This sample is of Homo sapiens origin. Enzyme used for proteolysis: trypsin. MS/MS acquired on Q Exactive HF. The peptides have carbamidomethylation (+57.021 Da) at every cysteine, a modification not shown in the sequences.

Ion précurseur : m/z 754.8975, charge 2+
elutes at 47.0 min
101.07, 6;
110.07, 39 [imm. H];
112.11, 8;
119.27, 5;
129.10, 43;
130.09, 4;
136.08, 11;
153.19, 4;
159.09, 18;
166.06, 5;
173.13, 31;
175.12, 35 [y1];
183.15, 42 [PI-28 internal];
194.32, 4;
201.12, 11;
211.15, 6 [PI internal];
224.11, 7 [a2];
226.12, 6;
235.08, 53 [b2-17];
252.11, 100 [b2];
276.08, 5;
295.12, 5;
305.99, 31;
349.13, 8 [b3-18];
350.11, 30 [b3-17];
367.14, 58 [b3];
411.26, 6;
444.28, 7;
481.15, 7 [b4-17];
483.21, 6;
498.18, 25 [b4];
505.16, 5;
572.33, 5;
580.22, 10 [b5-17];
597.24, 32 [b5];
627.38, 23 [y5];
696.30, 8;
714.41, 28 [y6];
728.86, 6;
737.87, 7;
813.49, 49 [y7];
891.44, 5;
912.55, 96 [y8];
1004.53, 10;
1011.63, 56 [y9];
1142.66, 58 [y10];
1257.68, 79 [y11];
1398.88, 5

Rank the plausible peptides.
NHDMVVVSPILER
Confidence in the match: 99%
Runners-up: none in contention

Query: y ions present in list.
y1, y5, y6, y7, y8, y9, y10 and y11.

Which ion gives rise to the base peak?
The peak at m/z 252.11 comes from b2, that is, the first 2 residues (NH), charge 1+.